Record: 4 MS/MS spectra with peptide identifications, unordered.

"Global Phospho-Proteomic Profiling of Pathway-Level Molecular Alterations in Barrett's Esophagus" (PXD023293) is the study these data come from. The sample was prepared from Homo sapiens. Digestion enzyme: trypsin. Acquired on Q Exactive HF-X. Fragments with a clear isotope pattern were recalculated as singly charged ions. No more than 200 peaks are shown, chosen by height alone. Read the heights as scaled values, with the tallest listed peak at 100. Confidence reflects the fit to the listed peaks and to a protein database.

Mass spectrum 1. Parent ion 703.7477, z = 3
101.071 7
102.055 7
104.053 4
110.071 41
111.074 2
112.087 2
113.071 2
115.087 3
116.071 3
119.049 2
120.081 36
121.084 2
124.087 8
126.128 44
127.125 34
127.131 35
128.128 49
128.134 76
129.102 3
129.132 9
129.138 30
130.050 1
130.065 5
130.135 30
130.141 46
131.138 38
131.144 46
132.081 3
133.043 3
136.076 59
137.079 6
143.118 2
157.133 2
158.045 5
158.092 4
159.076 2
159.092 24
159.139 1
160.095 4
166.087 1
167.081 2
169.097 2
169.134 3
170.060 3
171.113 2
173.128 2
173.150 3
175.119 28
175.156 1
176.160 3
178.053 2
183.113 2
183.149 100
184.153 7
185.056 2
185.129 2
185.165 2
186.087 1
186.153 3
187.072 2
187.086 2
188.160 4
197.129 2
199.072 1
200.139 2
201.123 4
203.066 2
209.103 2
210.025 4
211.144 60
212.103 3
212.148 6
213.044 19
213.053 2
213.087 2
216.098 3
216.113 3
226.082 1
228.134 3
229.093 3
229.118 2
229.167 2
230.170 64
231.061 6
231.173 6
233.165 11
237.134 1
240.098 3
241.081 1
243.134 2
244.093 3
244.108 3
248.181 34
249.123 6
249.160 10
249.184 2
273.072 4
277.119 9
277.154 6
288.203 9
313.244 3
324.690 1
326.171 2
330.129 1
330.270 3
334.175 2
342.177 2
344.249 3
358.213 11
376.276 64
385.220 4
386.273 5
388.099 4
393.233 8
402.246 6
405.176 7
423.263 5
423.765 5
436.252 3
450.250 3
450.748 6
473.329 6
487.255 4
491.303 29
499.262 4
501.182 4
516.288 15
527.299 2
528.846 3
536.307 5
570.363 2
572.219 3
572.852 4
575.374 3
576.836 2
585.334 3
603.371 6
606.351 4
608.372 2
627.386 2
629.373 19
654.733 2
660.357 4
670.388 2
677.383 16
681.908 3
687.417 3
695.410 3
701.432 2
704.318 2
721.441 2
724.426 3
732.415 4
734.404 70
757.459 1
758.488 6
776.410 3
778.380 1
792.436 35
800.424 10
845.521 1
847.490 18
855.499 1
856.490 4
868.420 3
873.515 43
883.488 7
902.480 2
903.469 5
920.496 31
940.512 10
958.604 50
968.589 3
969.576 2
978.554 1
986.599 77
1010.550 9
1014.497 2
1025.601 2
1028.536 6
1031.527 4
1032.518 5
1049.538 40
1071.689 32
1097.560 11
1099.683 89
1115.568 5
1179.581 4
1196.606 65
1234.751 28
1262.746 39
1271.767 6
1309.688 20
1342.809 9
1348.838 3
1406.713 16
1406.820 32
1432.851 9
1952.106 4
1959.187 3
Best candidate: (tmt)-RPFGVSLLYIGWDK(tmt)
Estimated confidence: 99%
Peak annotations: 1099.683 b8; 986.599 b7; 128.134 tag reporter; 734.404 y4; 230.170 whole tag; 376.276 y1; 136.076 Imm-Y; 958.604 a7; 128.128 tag reporter; 130.141 tag reporter; 131.144 tag reporter; 126.128 tag reporter; 873.515 b6; 1262.746 b9; 131.138 tag reporter; 120.081 Imm-F; 127.131 tag reporter; 127.125 tag reporter; 1071.689 a8; 130.135 tag reporter; 129.138 tag reporter; 491.303 y2; 1234.751 a9; 159.092 Imm-W; 847.490 y5; 677.383 y3; 1010.550 y6; 1432.851 b11; 129.132 tag reporter; 231.173 whole tag M+1; 137.079 Imm-Y M+1; 386.273 b1; 660.357 y3-NH3; 856.490 b6-NH3; 160.095 Imm-W M+1; 968.589 b7-H2O; 687.417 b4; 121.084 Imm-F M+1; 969.576 b7-NH3; 112.087 Imm-R-NH3; 670.388 b4-NH3; 334.175 int YIG; 855.499 b6-H2O; 845.521 a6

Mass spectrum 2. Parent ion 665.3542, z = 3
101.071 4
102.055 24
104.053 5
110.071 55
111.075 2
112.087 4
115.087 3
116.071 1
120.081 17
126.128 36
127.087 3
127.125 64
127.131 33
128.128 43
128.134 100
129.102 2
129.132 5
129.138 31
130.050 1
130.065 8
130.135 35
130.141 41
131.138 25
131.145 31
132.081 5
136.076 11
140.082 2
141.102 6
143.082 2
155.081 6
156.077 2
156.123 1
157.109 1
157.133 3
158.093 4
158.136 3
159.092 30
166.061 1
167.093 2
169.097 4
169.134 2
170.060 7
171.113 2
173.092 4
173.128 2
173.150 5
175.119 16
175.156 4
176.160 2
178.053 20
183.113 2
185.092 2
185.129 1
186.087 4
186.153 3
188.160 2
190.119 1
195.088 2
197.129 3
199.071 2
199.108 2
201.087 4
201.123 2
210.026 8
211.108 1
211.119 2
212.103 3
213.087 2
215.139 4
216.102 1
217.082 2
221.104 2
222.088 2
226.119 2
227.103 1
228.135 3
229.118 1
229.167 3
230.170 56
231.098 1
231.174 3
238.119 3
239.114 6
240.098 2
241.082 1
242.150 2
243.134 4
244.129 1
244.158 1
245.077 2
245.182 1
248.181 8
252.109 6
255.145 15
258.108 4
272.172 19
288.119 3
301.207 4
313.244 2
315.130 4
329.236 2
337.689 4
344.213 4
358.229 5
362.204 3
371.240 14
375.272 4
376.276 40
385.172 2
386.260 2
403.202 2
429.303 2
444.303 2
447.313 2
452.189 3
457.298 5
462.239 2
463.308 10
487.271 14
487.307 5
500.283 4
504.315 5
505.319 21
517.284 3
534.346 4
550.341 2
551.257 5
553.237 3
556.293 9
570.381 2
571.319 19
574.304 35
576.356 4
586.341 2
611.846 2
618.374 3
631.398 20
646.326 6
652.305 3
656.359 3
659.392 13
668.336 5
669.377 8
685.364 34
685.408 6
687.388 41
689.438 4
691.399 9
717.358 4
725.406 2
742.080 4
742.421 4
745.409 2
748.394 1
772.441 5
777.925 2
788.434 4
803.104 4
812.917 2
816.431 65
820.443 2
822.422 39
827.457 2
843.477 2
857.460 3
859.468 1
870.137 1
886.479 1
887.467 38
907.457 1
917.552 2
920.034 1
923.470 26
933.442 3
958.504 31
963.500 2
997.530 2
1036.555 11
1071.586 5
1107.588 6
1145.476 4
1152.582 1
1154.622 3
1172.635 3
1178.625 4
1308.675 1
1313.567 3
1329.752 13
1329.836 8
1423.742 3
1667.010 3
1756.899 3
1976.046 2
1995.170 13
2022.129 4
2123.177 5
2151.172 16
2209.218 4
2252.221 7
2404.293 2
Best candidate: (tmt)-GAESLEAALTHNAEVPR
Estimated confidence: 99%
Peak annotations: 128.134 tag reporter; 816.431 b6; 127.125 tag reporter; 230.170 whole tag; 110.071 Imm-H; 128.128 tag reporter; 130.141 tag reporter; 687.388 b5; 822.422 y7; 887.467 b7; 126.128 tag reporter; 130.135 tag reporter; 574.304 b4; 685.364 y6; 127.131 tag reporter; 129.138 tag reporter; 131.145 tag reporter; 958.504 b8; 923.470 y8; 131.138 tag reporter; 102.055 Imm-E; 571.319 y5; 272.172 y2; 175.119 y1; 255.145 y2-NH3; 371.240 y3; 487.271 b3; 659.392 a5; 1036.555 y9; 556.293 b4-H2O; 669.377 b5-H2O; 239.114 int TH; 1107.588 y10; 252.109 int HN; 129.132 tag reporter; 668.336 y6-NH3; 1071.586 b9; 358.229 b2; 173.092 int AE-CO; 215.139 int LT; 788.434 a6; 158.093 y1-NH3; 500.283 y4; 315.130 int NAE; 186.087 int NA; 112.087 Imm-R-NH3; 243.134 int LE; 201.087 int AE; 1178.625 y11; 452.189 int HNAE; 157.133 int AL-CO; 1172.635 b10; 231.174 whole tag M+1; 1154.622 b10-H2O; 288.119 int AES; 1423.742 b12; 197.129 int VP; 115.087 int AA-CO; 217.082 int ES; 111.075 Imm-H M+1; 462.239 y8++; 997.530 precursor++; 201.123 int SL; 403.202 y7-NH3++; 169.134 int VP-CO; 199.071 int ES-H2O; 173.128 int SL-CO; 211.119 int TH-CO; 221.104 int TH-H2O; 183.113 int SL-H2O; 143.082 int AA; 157.109 y1-H2O; 185.129 int AL; 229.118 int EV; 859.468 a7; 211.108 int EV-H2O

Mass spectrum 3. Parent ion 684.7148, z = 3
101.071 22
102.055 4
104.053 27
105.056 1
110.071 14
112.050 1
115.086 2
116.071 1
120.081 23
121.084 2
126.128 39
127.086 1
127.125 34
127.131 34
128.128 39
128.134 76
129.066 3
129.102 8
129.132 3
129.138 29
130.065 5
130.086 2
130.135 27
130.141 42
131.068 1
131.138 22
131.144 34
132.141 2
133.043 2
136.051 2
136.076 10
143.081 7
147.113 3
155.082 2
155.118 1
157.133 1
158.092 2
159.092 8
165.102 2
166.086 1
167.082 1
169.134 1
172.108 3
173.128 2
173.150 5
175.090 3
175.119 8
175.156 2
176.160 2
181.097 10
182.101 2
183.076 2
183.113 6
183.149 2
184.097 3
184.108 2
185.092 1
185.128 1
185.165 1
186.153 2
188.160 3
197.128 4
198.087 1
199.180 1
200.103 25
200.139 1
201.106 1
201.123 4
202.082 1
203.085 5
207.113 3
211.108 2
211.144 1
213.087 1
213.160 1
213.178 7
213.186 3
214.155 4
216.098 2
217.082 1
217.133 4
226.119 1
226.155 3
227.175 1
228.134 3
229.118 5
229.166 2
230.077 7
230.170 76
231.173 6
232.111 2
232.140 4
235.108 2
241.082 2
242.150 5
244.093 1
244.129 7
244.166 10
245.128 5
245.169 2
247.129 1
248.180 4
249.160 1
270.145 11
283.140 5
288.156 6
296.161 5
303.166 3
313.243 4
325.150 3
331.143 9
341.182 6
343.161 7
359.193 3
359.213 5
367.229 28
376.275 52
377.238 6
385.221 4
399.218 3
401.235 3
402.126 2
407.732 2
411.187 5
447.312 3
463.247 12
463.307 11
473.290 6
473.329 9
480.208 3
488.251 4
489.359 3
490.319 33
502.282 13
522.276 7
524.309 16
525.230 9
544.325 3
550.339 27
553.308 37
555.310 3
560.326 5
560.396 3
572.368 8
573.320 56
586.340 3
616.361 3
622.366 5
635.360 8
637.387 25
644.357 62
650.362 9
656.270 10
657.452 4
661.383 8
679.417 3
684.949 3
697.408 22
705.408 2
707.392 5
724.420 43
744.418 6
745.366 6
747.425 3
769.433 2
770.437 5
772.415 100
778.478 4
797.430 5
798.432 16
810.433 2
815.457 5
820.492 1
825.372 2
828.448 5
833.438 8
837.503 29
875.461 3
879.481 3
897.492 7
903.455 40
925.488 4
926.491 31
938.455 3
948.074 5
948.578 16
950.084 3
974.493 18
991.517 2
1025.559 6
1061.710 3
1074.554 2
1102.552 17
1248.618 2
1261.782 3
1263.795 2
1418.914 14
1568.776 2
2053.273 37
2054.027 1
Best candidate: (tmt)-GNTAAQMAQILSFNK(tmt)
Estimated confidence: 99%
Peak annotations: 772.415 b6; 128.134 tag reporter; 230.170 whole tag; 644.357 b5; 573.320 b4; 376.275 y1; 724.420 y4; 130.141 tag reporter; 903.455 b7; 128.128 tag reporter; 126.128 tag reporter; 131.144 tag reporter; 127.125 tag reporter; 127.131 tag reporter; 490.319 y2; 129.138 tag reporter; 837.503 y5; 104.053 Imm-M; 130.135 tag reporter; 200.103 int AQ; 637.387 y3; 120.081 Imm-F; 131.138 tag reporter; 101.071 Imm-Q; 974.493 b8; 1102.552 b9; 502.282 b3; 331.143 int AQM; 244.129 int TAA; 143.081 int AA; 231.173 whole tag M+1; 744.418 a6; 473.290 y2-NH3; 183.113 int LS-H2O; 242.150 int QI; 707.392 y4-NH3; 203.085 int MA; 201.123 int LS; 214.155 int QI-CO; 129.132 tag reporter; 555.310 b4-H2O; 175.090 int MA-CO; 207.113 int SF-CO; 172.108 int AQ-CO; 616.361 a5; 401.235 b2; 875.461 a7; 115.086 int AA-CO; 1074.554 a9; 173.128 int LS-CO; 235.108 int SF; 216.098 int NT; 121.084 Imm-F M+1; 132.141 tag reporter M+1; 201.106 int AQ M+1; 105.056 Imm-M M+1; 226.119 int TAA-H2O; 199.180 int IL-CO; 198.087 int NT-H2O; 227.175 int IL

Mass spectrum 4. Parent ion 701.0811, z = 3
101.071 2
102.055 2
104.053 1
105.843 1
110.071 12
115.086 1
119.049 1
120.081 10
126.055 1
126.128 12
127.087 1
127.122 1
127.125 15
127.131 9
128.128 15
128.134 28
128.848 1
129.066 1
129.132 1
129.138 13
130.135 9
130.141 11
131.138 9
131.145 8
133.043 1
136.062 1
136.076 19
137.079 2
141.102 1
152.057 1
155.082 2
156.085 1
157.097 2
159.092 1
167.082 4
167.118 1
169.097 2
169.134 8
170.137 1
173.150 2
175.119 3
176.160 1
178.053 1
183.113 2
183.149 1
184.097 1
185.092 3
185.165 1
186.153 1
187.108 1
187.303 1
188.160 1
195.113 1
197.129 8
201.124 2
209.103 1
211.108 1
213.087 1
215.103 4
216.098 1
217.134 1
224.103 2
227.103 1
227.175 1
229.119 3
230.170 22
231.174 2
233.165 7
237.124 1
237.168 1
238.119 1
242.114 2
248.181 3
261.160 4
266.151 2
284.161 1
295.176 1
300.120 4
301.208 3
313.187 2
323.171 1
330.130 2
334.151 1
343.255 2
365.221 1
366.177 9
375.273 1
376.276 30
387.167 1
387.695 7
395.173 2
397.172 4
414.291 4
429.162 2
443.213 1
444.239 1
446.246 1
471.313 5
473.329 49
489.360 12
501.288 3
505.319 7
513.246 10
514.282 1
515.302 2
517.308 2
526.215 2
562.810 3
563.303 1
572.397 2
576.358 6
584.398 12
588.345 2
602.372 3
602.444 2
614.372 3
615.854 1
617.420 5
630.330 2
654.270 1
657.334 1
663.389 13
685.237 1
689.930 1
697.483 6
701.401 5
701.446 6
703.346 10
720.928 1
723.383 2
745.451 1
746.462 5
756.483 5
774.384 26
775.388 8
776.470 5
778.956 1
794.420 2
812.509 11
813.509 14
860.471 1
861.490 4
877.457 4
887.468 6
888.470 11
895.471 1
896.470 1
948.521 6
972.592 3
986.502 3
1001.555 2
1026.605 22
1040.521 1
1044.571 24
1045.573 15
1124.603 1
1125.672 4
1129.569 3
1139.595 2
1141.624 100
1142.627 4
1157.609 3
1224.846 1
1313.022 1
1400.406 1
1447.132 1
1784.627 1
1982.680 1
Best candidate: (tmt)-AIGLLDVDVYGPSVPK(tmt)
Estimated confidence: 99%
Peak annotations: 473.329 y2; 376.276 y1; 128.134 tag reporter; 230.170 whole tag; 1026.605 b8; 136.076 Imm-Y; 127.125 tag reporter; 128.128 tag reporter; 813.509 y6; 129.138 tag reporter; 584.398 b4; 126.128 tag reporter; 130.141 tag reporter; 812.509 b6; 131.138 tag reporter; 127.131 tag reporter; 130.135 tag reporter; 131.145 tag reporter; 697.483 b5; 756.483 y5; 471.313 b3; 1125.672 b9; 414.291 b2; 301.208 b1; 224.103 int GPS-H2O; 137.079 Imm-Y M+1; 572.397 y3; 231.174 whole tag M+1; 266.151 int PSV-H2O; 242.114 int GPS; 330.130 int DVD; 443.213 int LDVD; 284.161 int PSV; 129.132 tag reporter; 237.168 y2++; 127.122 tag reporter